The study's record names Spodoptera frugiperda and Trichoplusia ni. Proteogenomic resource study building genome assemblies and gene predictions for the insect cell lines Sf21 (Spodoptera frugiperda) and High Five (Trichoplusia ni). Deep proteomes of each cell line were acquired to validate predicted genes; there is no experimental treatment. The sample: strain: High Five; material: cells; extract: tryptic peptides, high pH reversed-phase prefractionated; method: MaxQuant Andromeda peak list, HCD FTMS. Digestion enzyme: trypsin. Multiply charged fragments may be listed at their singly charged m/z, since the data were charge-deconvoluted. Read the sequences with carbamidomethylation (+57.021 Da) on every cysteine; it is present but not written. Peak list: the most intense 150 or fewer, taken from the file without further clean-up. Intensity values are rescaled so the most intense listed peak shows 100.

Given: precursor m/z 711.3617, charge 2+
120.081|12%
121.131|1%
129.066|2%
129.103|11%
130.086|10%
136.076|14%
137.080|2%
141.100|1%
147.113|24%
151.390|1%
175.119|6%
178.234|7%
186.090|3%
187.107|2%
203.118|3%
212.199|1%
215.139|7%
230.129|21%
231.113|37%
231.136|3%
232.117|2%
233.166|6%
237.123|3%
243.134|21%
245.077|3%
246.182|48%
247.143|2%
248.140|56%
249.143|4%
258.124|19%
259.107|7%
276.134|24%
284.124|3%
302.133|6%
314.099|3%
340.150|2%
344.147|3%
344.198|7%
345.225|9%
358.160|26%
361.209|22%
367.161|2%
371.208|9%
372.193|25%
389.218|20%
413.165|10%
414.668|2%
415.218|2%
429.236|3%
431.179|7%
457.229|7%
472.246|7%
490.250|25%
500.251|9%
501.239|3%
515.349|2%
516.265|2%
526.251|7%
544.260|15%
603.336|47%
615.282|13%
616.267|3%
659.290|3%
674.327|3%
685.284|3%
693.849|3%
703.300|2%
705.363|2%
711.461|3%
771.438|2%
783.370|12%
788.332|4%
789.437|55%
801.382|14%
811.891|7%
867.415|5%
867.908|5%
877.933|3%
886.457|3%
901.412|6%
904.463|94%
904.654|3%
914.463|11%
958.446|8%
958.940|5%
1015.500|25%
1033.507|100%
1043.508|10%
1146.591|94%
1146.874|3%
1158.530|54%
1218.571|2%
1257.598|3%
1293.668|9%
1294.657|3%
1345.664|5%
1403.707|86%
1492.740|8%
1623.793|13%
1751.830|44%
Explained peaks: 120.081 [imm. F] | 129.103 [y1-H2O+] | 130.086 [y1-NH3+] | 147.113 [y1+] | 187.107 [internal SV] | 215.139 [internal LE-CO] | 243.134 [internal LE] | 245.077 [internal ED] | 246.182 [y2+] | 248.140 [a2+] | 249.143 [a2+ M+1] | 258.124 [b2-H2O+] | 259.107 [b2-NH3+] | 276.134 [b2+] | 284.124 [internal DSV-H2O] | 302.133 [internal DSV] | 340.150 [internal LED-H2O] | 344.147 [internal EDV] | 358.160 [internal LED] | 361.209 [y3+] | 371.208 [b3-H2O+] | 372.193 [b3-NH3+] | 389.218 [b3+] | 415.218 [internal DSVL] | 429.236 [internal SVLE] | 431.179 [internal EDSV] | 457.229 [internal VLED] | 472.246 [y4-H2O+] | 490.250 [y4+] | 500.251 [b4-H2O+] | 501.239 [b4-NH3+] | 603.336 [y5+] | 615.282 [b5-H2O+] | 616.267 [b5-NH3+] | 703.300 [b6-NH3+] | 789.437 [y7+] | 801.382 [b7-H2O+] | 886.457 [y8-H2O+] | 904.463 [y8+] | 914.463 [b8-H2O+] | 1015.500 [y9-H2O+] | 1033.507 [y9+] | 1043.508 [b9-H2O+] | 1146.591 [y10+] | 1158.530 [b10-H2O+] | 1257.598 [b11-H2O+] | 1293.668 [y11+]
Suggested sequence: QFLEDSVLEDVK
Probability: 0.99
Alternatives: none in contention
Molecular formula: C63H100N14O23
Error: +0.2 ppm
Intensity explained: 70%
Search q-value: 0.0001
From protein: LOW QUALITY PROTEIN: methyltransferase-like protein 13 (LOC113501336, A0A7E5WC18)
Species: Trichoplusia ni
Precursor neutral mass: 1420.709 Da